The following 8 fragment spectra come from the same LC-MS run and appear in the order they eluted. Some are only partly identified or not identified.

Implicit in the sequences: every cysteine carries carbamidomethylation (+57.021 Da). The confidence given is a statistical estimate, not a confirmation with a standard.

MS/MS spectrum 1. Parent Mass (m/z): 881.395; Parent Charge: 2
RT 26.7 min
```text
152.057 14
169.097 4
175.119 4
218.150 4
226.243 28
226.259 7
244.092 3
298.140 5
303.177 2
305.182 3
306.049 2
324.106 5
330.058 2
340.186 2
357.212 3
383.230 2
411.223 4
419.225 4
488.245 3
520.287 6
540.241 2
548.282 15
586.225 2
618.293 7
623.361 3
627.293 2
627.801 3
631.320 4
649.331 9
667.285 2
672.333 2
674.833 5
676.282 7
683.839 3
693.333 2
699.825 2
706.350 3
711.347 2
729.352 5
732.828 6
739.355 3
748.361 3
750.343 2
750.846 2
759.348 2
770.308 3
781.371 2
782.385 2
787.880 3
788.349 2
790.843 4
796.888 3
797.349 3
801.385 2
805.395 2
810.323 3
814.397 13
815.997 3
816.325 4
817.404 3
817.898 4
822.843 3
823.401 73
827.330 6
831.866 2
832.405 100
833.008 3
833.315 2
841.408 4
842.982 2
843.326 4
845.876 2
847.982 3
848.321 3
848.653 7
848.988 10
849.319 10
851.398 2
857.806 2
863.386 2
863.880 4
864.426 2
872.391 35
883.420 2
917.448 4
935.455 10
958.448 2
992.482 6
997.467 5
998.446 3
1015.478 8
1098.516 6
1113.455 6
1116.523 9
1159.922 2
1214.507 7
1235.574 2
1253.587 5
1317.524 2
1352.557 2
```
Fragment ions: 218.150 = y_2 +AK; 305.182 = y_3 +S; 419.225 = y_4 +N; 586.225 = y_5 +S[Phospho]; 770.308 = y_7 +PS; 827.330 = y_8 +G; 1113.455 = y_12; 1214.507 = y_13 +T; 676.282 = y_14(2+) +H; 732.828 = y_15(2+) +L; 797.349 = y_16(2+) +E; 845.876 = y_17(2+) +P; 169.097 = b_2 +AP; 298.140 = b_3 +E; 411.223 = b_4 +L; 548.282 = b_5 +H; 649.331 = b_6 +T; 706.350 = b_7 +G; 864.426 = b_9 +GT; 935.455 = b_10 +A; 992.482 = b_11 +G; 488.245 = y_5-H3PO4; 672.333 = y_7-H3PO4; 729.352 = y_8-H3PO4; 1015.478 = y_12-H3PO4; 1116.523 = y_13-H3PO4; 1253.587 = y_14-H3PO4; 627.293 = y_14-H3PO4(2+); 667.285 = y_14-H2O(2+); 683.839 = y_15-H3PO4(2+); 748.361 = y_16-H3PO4(2+); 788.349 = y_16-H2O(2+); 796.888 = y_17-H3PO4(2+); 631.320 = b_6-H2O; 917.448 = b_10-H2O; 759.348 = b_17-H3PO4(2+); 383.230 = a_4; 520.287 = a_5; 832.405 = p-H3PO4(2+); 872.391 = p-H2O(2+); 340.186 = internal PEL; 627.801 = y_14-H3PO4(2+) iso1
Peptide call: APELHTGGTAGPSS[Phospho]NSAK [fairly confident, 90%]; else APELHTGGTAGPS[Phospho]SNSAK [doubtful, 5%]
Positional isomers that this scan does not fully resolve.
Modifications: phosphorylation on S14; Calculated mass: 1760.7731 Da; Cleavages seen: 14 of 17; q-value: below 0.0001; Residues the ladder does not order: G8-T9, P12-S13, A17-K18

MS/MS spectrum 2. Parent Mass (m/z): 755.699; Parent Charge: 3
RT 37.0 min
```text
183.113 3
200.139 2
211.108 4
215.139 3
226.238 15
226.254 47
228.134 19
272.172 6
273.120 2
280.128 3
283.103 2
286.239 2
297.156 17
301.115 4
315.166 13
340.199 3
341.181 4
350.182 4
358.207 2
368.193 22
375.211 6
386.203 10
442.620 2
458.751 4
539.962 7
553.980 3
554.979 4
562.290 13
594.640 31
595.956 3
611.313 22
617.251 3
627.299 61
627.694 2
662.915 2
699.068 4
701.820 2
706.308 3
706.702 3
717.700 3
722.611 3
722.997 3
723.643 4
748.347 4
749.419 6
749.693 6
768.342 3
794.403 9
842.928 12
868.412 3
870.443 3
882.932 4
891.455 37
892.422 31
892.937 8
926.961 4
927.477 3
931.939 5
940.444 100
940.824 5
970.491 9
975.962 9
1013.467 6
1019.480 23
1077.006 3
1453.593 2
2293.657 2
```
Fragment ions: 272.172 = y_2 +PR; 749.419 = y_6; 375.211 = y_6(2+); 1013.467 = y_8 +PS[Phospho]; 940.444 = y_17(2+); 975.962 = y_18(2+) +A; 1019.480 = y_19(2+) +S; 228.134 = b_2 +LN; 315.166 = b_3 +S; 386.203 = b_4 +A; 794.403 = y_15-H3PO4(2+); 842.928 = y_16-H3PO4(2+); 891.455 = y_17-H3PO4(2+); 931.939 = y_17-NH3(2+); 970.491 = y_19-H3PO4(2+); 211.108 = b_2-NH3; 297.156 = b_3-H2O; 368.193 = b_4-H2O; 200.139 = a_2; 358.207 = a_4; 749.693 = p-H2O(3+); 273.120 = internal NSA
Peptide call: LNSAPPPSSNTSVPS[Phospho]PSHRPR [fairly confident, 85%]; else another sequence or form [doubtful, 15%]
Modifications: phosphorylation on S15; Calculated mass: 2264.0699 Da; Cleavages seen: 6 of 20; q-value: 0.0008; Residues the ladder does not order: L1-N2, P5-V13, P14-S15, P16-R19, P20-R21

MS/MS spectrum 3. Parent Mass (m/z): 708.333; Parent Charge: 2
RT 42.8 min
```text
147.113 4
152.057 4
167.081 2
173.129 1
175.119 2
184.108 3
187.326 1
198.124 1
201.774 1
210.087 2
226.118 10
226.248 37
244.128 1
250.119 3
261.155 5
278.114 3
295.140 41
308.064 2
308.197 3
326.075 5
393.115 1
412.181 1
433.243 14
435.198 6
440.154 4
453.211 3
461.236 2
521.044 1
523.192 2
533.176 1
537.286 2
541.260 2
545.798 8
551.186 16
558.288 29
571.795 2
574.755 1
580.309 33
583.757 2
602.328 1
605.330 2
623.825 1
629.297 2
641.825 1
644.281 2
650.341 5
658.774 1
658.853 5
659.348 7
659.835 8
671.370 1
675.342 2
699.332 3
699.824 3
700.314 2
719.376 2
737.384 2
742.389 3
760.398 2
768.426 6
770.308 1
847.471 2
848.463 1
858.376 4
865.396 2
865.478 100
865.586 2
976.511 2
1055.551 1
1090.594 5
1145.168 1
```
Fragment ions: 147.113 = y_1 +K; 261.155 = y_2 +N; 461.236 = y_4 +AE; 558.288 = y_5 +P; 671.370 = y_6 +L; 768.426 = y_7 +P; 865.478 = y_8 +P; 433.243 = y_8(2+); 1090.594 = y_10 +PQ; 545.798 = y_10(2+); 629.297 = y_11(2+) +S[Phospho]; 326.075 = b_3 +ASS[Phospho]; 551.186 = b_5 +PQ; 858.376 = b_8 +PPL; 244.128 = y_2-NH3; 541.260 = y_5-NH3; 847.471 = y_8-H2O; 976.511 = y_9-NH3; 537.286 = y_10-NH3(2+); 580.309 = y_11-H3PO4(2+); 623.825 = y_12-H3PO4(2+); 308.064 = b_3-H2O; 453.211 = b_5-H3PO4; 533.176 = b_5-H2O; 760.398 = b_8-H3PO4; 523.192 = a_5; 659.348 = p-H3PO4(2+); 699.332 = p-H2O(2+); 699.824 = p-NH3(2+); 198.124 = internal PQ-CO; 226.118 = internal PQ; 308.197 = internal PPL; 393.115 = internal S[Phospho]PQ; 412.181 = internal PAEN; 605.330 = internal PPLPAE
Peptide call: ASS[Phospho]PQPPLPAENK [confident, 99%]
Modifications: phosphorylation on S3; Calculated mass: 1414.6494 Da; Cleavages seen: 9 of 12; Residues the ladder does not order: A1-S2, P4-Q5, A10-E11

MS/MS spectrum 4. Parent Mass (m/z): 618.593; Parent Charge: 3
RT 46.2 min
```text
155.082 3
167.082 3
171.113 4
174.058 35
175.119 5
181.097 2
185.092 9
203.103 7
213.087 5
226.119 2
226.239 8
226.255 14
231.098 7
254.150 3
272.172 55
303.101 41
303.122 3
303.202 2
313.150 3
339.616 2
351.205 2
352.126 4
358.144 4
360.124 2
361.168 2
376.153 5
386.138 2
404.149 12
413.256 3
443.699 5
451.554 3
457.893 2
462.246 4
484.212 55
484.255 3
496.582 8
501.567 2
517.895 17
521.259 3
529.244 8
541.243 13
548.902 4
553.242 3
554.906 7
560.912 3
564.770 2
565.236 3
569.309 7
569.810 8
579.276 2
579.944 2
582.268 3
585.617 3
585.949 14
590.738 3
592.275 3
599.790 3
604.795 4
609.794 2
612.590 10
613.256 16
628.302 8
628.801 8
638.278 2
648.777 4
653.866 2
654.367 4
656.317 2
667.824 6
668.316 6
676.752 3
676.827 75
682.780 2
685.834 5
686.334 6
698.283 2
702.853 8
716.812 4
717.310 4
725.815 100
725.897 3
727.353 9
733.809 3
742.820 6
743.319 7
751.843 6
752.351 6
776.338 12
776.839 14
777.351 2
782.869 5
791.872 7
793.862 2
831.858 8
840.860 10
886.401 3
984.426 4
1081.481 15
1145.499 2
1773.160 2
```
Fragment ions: 175.119 = y_1 +R; 272.172 = y_2 +P; 886.401 = y_7; 443.699 = y_7(2+); 613.256 = y_10(2+) +SHD; 648.777 = y_11(2+) +A; 725.815 = y_13(2+) +PG; 484.212 = y_13(3+); 776.338 = y_14(2+) +T; 517.895 = y_14(3+); 840.860 = y_15(2+) +E; 560.912 = y_15(3+); 174.058 = b_1 +[Acetyl]-M; 303.101 = b_2 +E; 404.149 = b_3 +T; 599.790 = y_11-H3PO4(2+); 628.302 = y_12-H3PO4(2+); 676.827 = y_13-H3PO4(2+); 716.812 = y_13-H2O(2+); 727.353 = y_14-H3PO4(2+); 791.872 = y_15-H3PO4(2+); 831.858 = y_15-H2O(2+); 386.138 = b_3-H2O; 698.283 = b_7-H2O; 742.820 = b_14-H3PO4(2+); 376.153 = a_3; 612.590 = p-H2O(3+); 155.082 = internal PG; 203.103 = internal ET-CO; 213.087 = internal ET-H2O; 226.119 = internal PGA; 231.098 = internal ET; 313.150 = internal PGAS; 565.236 = internal PGASHD; 628.801 = y_12-H3PO4(2+) iso1; 717.310 = y_13-H2O(2+) iso1; 743.319 = b_14-H3PO4(2+) iso1; 776.839 = y_14(2+) iso1
Peptide call: [Acetyl]-METPGASHDSFRGS[Phospho]PR [fairly confident, 95%]; else [Acetyl]-METPGASHDS[Phospho]FRGSPR [doubtful, 5%]
Positional isomers that this scan does not fully resolve.
Modifications: acetylation on the N-terminus and phosphorylation on S14; Calculated mass: 1852.7564 Da; Cleavages seen: 8 of 15; Residues the ladder does not order: P4-G5, S7-D9, S10-S14

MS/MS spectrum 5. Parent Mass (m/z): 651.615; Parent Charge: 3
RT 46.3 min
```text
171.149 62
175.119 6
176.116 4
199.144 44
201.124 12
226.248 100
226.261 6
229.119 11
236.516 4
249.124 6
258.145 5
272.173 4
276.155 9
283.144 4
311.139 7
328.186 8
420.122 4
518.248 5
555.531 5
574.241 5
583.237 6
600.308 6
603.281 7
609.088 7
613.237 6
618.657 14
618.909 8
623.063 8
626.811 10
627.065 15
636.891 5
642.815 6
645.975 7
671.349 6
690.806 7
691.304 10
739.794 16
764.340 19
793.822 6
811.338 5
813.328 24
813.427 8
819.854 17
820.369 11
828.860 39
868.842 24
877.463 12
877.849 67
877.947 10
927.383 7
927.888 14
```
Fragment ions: 276.155 = y_2 +EK; 739.794 = y_12(2+); 813.328 = y_13(2+) +F; 877.849 = y_14(2+) +E; 927.383 = y_15(2+) +V; 199.144 = b_2 +VV; 328.186 = b_3 +E; 820.369 = b_7; 258.145 = y_2-H2O; 518.248 = y_9-H3PO4(2+); 690.806 = y_12-H3PO4(2+); 764.340 = y_13-H3PO4(2+); 828.860 = y_14-H3PO4(2+); 868.842 = y_14-H2O(2+); 171.149 = a_2; 201.124 = internal VE-CO; 229.119 = internal VE; 691.304 = y_12-H3PO4(2+) iso1; 927.888 = y_15(2+) iso1
Peptide call: VVEFSEENGYRS[Phospho]AEEK [fairly confident, 85%]; else another sequence or form [doubtful, 15%]
Modifications: phosphorylation on S12; Calculated mass: 1951.8201 Da; Cleavages seen: 6 of 15; Residues the ladder does not order: S5-E7, N8-E14, E15-K16

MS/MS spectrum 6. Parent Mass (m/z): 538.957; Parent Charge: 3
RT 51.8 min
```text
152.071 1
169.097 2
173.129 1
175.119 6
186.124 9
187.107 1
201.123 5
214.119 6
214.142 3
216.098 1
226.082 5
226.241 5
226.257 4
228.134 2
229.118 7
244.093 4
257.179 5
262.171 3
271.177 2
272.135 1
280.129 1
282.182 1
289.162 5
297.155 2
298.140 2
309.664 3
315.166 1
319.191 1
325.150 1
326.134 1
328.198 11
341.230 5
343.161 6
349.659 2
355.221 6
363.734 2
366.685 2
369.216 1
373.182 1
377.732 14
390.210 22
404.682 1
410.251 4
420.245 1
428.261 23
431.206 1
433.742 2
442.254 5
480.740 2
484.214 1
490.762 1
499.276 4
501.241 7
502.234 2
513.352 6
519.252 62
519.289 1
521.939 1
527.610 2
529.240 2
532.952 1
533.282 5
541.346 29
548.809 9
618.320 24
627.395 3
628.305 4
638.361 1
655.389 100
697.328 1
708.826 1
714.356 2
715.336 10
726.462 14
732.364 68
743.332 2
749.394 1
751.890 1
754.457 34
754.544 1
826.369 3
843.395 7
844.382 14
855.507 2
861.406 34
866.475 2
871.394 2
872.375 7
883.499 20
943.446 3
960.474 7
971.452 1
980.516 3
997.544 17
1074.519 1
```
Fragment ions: 175.119 = y_1 +R; 289.162 = y_2 +N; 390.210 = y_3 +T; 519.252 = y_4 +E; 618.320 = y_5 +V; 309.664 = y_5(2+); 732.364 = y_6 +N; 366.685 = y_6(2+); 861.406 = y_7 +E; 431.206 = y_7(2+); 960.474 = y_8 +V; 480.740 = y_8(2+); 1074.519 = y_9 +N; 341.230 = b_3 +RLA; 428.261 = b_4 +S; 541.346 = b_5 +I; 271.177 = b_5(2+); 655.389 = b_6 +N; 328.198 = b_6(2+); 754.457 = b_7 +V; 377.732 = b_7(2+); 883.499 = b_8 +E; 442.254 = b_8(2+); 997.544 = b_9 +N; 499.276 = b_9(2+); 548.809 = b_10(2+) +V; 272.135 = y_2-NH3; 373.182 = y_3-NH3; 501.241 = y_4-H2O; 714.356 = y_6-H2O; 715.336 = y_6-NH3; 843.395 = y_7-H2O; 844.382 = y_7-NH3; 943.446 = y_8-NH3; 410.251 = b_4-H2O; 262.171 = b_5-H2O(2+); 638.361 = b_6-NH3; 319.191 = b_6-H2O(2+); 369.216 = b_7-NH3(2+); 866.475 = b_8-NH3; 433.742 = b_8-NH3(2+); 980.516 = b_9-NH3; 490.762 = b_9-NH3(2+); 513.352 = a_5; 627.395 = a_6; 726.462 = a_7; 855.507 = a_8; 532.952 = p-H2O(3+); 533.282 = p-NH3(3+); 173.129 = internal SI-CO; 186.124 = internal NV-CO; 201.123 = internal SI; 214.119 = internal NV; 216.098 = internal TN; 226.082 = internal EN-H2O; 228.134 = internal IN; 229.118 = internal VE; 244.093 = internal EN; 297.155 = internal SIN-H2O; 315.166 = internal SIN; 325.150 = internal NVE-H2O; 343.161 = internal NVE
Peptide call: RLASINVENVETNR [confident, 99%]
Modifications: none; Calculated mass: 1613.8485 Da; Cleavages seen: 11 of 13; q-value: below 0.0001; Residues the ladder does not order: R1-A3

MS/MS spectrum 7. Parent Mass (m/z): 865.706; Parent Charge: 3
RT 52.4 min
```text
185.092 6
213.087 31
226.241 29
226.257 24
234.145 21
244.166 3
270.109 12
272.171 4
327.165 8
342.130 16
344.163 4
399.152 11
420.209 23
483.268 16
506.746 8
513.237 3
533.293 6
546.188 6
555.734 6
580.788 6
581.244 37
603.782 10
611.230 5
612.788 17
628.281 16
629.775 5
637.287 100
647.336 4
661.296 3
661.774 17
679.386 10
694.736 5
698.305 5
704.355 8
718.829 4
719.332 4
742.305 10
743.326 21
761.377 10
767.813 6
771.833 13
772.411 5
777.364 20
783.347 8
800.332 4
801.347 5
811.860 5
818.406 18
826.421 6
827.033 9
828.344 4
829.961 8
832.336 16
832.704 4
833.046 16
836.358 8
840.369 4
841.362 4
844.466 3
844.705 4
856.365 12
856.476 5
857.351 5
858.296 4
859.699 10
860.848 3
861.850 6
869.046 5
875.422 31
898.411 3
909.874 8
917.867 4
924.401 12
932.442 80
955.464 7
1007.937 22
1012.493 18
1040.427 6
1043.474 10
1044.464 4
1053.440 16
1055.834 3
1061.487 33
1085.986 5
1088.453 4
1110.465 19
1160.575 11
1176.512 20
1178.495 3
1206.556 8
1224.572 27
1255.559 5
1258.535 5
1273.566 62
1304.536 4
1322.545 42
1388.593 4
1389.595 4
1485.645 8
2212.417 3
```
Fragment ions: 234.145 = y_2 +SK; 420.209 = y_4 +GE; 533.293 = y_5 +I; 647.336 = y_6 +N; 704.355 = y_7 +G; 761.377 = y_8 +G; 818.406 = y_9 +G; 875.422 = y_10 +G; 932.442 = y_11 +G; 1061.487 = y_12 +E; 1176.512 = y_13 +D; 1273.566 = y_14 +P; 637.287 = y_14(2+); 1388.593 = y_15 +D; 1485.645 = y_16 +P; 743.326 = y_16(2+); 771.833 = y_17(2+) +G; 836.358 = y_18(2+) +E; 909.874 = y_19(2+) +M[Oxidation]; 1007.937 = y_21(2+) +PV; 1085.986 = y_22(2+) +R; 581.244 = b_5; 777.364 = b_7 +PV; 924.401 = b_8 +M[Oxidation]; 1053.440 = b_9 +E; 1110.465 = b_10 +G; 555.734 = b_10(2+); 1322.545 = b_12 +PD; 661.774 = b_12(2+); 767.813 = b_14(2+) +PD; 832.336 = b_15(2+) +E; 860.848 = b_16(2+) +G; 917.867 = b_18(2+) +GG; 1088.453 = b_22(2+); 1043.474 = y_12-H2O; 1044.464 = y_12-NH3; 1255.559 = y_14-H2O; 628.281 = y_14-H2O(2+); 327.165 = b_4-H3PO4; 483.268 = b_5-H3PO4; 679.386 = b_7-H3PO4; 826.421 = b_8-H3PO4; 955.464 = b_9-H3PO4; 1012.493 = b_10-H3PO4; 506.746 = b_10-H3PO4(2+); 1224.572 = b_12-H3PO4; 1304.536 = b_12-H2O; 612.788 = b_12-H3PO4(2+); 718.829 = b_14-H3PO4(2+); 783.347 = b_15-H3PO4(2+); 811.860 = b_16-H3PO4(2+); 840.369 = b_17-H3PO4(2+); 833.046 = p-H3PO4(3+); 859.699 = p-H2O(3+); 185.092 = internal PD-CO; 213.087 = internal PD; 270.109 = internal GPD; 342.130 = internal PDE; 344.163 = internal PVM[Oxidation]; 399.152 = internal EGPD; 611.230 = internal PDPDEG; 719.332 = b_14-H3PO4(2+) iso1; 1389.595 = y_15 iso1
Peptide call: S[Phospho]GSLRPVM[Oxidation]EGPDPDEGGGGGNIGESK [tentative, 50%]; else SGS[Phospho]LRPVM[Oxidation]EGPDPDEGGGGGNIGESK [tentative, 45%]
Positional isomers that this scan does not fully resolve.

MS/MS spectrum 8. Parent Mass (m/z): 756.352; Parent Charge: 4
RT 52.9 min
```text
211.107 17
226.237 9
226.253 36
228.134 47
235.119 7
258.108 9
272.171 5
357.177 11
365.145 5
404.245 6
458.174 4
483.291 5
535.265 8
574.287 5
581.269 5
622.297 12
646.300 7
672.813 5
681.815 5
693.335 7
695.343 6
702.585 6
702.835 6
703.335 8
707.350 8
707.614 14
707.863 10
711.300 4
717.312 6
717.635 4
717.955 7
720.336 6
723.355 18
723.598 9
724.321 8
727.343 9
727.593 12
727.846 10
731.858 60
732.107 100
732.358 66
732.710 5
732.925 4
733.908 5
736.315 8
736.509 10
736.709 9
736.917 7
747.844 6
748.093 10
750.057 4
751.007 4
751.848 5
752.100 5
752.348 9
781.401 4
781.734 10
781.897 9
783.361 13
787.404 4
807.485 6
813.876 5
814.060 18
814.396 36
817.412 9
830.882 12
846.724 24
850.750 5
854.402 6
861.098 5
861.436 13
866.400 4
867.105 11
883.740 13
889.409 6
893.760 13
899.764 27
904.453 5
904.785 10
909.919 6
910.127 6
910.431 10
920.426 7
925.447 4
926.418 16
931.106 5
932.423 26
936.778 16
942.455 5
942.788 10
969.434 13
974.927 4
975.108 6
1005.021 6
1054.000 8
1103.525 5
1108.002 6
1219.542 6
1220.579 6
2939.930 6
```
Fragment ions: 581.269 = y_5; 830.882 = y_14(2+); 866.400 = y_15(2+) +A; 909.919 = y_16(2+) +S; 846.724 = y_22(3+); 889.409 = y_23(3+) +Q; 932.423 = y_24(3+) +E; 975.108 = y_25(3+) +Q; 228.134 = b_2 +VQ; 357.177 = b_3 +E; 646.300 = b_11(2+); 681.815 = b_12(2+) +A; 1108.002 = b_19(2+); 483.291 = y_5-H3PO4; 720.336 = y_6-NH3; 807.485 = y_8-H3PO4; 404.245 = y_8-H3PO4(2+); 781.897 = y_14-H3PO4(2+); 817.412 = y_15-H3PO4(2+); 925.447 = y_17-H3PO4(2+); 1054.000 = y_19-H3PO4(2+); 1103.525 = y_20-H3PO4(2+); 1220.579 = y_22-H3PO4(2+); 211.107 = b_2-NH3; 672.813 = b_12-H2O(2+); 731.858 = p-H3PO4(4+); 751.848 = p-H2O(4+); 752.100 = p-NH3(4+); 732.107 = p-H3PO4(4+) iso1; 732.358 = p-H3PO4(4+) iso2; 752.348 = p-NH3(4+) iso1
Peptide call: VQEQPHVEQESAFSTRPS[Phospho]PARPVS[Phospho]AK [leaning, 75%]; else VQEQPHVEQESAFS[Phospho]TRPSPARPVS[Phospho]AK [doubtful, 10%]; else VQEQPHVEQESAFST[Phospho]RPSPARPVS[Phospho]AK [doubtful, 10%]
Positional isomers that this scan does not fully resolve.

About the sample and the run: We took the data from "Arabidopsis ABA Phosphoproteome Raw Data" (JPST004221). The sample comes from Arabidopsis thaliana. The study tracks how the Arabidopsis phosphoproteome responds to abscisic acid over time in shoots and roots. Two-week-old wild-type Col-0 seedlings were treated with 50 µM ABA for 0, 15, 30 and 90 min, with three independent biological replicates per condition. The sample: strain: Col-0; genotype: wild type; material: root; treatment: abscisic acid (ABA); dose: 50 µM; time: 0 min; extract: phosphopeptide enrichment (HAMMOC). For digestion, trypsin was used. Acquisition details: instrument Q Exactive, fragmentation HCD.